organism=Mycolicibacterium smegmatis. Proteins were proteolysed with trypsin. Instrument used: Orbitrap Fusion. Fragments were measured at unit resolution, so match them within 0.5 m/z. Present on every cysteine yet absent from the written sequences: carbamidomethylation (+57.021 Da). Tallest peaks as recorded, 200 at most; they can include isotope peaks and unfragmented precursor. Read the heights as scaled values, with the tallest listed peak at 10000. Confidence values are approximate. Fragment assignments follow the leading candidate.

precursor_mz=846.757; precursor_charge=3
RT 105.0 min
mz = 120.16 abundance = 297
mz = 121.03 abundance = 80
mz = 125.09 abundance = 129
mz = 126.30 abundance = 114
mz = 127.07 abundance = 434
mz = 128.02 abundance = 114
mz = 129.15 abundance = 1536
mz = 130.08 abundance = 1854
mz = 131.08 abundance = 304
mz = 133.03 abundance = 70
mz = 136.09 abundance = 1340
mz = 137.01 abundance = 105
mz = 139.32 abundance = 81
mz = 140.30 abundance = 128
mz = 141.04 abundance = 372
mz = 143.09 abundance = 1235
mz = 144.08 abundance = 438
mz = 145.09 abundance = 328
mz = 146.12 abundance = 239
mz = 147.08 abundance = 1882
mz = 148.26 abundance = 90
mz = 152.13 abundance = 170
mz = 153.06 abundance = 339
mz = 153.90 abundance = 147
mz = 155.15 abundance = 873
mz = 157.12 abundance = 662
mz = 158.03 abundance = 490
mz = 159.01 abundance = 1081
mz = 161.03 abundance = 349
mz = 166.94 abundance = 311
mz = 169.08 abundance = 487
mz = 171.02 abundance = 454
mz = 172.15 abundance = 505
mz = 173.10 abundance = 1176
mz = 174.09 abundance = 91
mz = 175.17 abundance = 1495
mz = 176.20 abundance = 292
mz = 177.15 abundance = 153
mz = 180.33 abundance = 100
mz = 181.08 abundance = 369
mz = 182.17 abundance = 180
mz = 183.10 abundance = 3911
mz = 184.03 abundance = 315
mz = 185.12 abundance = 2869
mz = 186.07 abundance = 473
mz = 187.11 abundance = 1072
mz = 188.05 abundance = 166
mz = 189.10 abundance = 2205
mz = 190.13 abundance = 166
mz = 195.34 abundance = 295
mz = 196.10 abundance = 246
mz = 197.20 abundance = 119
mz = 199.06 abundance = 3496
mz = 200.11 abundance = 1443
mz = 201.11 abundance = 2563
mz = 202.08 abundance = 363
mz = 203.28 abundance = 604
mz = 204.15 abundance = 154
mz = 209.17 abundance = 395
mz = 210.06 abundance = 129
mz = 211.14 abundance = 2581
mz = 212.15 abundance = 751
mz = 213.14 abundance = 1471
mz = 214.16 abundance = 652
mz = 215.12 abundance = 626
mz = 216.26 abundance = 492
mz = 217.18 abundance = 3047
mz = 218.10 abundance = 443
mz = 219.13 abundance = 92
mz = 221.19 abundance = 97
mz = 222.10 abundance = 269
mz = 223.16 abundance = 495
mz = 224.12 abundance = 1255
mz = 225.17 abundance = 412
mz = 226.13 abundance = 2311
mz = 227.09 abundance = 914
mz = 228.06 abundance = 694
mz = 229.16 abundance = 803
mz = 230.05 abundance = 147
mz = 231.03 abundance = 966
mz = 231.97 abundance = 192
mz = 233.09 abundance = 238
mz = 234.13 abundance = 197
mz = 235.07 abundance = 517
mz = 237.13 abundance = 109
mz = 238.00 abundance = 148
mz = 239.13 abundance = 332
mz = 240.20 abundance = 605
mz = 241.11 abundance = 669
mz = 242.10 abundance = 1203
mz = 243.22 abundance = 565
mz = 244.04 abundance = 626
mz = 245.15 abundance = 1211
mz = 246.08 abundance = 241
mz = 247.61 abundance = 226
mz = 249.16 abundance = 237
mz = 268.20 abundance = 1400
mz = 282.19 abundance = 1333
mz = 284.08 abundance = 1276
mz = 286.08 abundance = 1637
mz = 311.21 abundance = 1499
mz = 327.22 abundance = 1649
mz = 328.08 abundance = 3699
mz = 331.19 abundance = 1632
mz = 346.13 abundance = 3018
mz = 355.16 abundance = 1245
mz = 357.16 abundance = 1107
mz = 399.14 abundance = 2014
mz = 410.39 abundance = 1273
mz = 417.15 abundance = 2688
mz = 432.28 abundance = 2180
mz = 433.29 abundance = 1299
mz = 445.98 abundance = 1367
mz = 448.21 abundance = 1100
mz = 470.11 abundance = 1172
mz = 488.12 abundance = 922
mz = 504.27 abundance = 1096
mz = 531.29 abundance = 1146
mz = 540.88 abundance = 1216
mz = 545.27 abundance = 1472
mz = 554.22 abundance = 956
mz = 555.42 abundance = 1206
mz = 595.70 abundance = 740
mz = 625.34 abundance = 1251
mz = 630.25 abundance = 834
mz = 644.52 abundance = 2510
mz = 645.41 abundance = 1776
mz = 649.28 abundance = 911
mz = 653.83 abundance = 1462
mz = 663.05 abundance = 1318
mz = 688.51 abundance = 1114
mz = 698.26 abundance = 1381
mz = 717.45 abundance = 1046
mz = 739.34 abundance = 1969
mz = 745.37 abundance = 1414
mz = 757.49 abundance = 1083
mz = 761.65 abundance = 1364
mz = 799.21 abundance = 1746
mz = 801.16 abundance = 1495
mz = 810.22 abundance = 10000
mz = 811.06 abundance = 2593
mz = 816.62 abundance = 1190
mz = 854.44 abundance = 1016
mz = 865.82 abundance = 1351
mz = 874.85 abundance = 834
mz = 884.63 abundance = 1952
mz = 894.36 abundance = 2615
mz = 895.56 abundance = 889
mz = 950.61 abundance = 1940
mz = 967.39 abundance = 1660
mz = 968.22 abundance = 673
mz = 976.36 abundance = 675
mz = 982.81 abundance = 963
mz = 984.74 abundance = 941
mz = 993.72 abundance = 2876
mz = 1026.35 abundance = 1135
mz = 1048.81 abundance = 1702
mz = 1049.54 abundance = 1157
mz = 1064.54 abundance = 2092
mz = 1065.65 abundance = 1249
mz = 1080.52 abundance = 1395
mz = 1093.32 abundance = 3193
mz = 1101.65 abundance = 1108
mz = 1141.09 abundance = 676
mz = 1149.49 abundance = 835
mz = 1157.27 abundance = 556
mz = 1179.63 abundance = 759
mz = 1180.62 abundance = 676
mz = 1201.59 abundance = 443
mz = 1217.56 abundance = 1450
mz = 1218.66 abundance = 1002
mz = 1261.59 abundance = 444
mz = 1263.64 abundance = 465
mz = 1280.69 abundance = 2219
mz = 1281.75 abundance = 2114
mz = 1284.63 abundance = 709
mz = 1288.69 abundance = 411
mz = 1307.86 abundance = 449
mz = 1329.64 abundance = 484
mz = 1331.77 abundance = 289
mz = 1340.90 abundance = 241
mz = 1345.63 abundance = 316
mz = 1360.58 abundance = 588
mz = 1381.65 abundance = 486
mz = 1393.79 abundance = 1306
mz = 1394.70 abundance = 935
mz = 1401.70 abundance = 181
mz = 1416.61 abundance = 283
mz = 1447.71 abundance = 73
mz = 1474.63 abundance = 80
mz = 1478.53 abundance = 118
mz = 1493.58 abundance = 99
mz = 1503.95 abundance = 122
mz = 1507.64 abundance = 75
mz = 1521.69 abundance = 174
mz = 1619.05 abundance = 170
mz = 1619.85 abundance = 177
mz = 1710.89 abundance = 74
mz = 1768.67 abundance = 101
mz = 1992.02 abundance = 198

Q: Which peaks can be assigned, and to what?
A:
mz,ion
147.08,y1
331.19,y3
545.27,y5
644.52,y6
757.49,y7
894.36,y8
504.27,y9(2+)
1064.54,y10
1179.63,y11
1280.69,y12
1393.79,y13
761.65,y15(2+)
810.22,y16(2+)
874.85,y17(2+)
982.81,y19(2+)
1026.35,y20(2+)
217.18,b2
346.13,b3
417.15,b4
488.12,b5
630.25,b13(2+)
1474.63,b15
129.15,y1-18
130.08,y1-17
242.10,y2-18
1263.64,y12-17
199.06,b2-18
328.08,b3-18
399.14,b4-18
470.11,b5-18
189.10,a2
895.56,y8 13C
1065.65,y10 13C
1180.62,y11 13C
1281.75,y12 13C
1394.70,y13 13C

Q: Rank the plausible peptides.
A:
  DTEAASTDEPGALTDGIHLVVDALK | 99%

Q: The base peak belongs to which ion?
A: The peak at m/z 810.22 is assigned to y16(2+), which represents the last 16 residues (PGALTDGIHLVVDALK), charge 2+.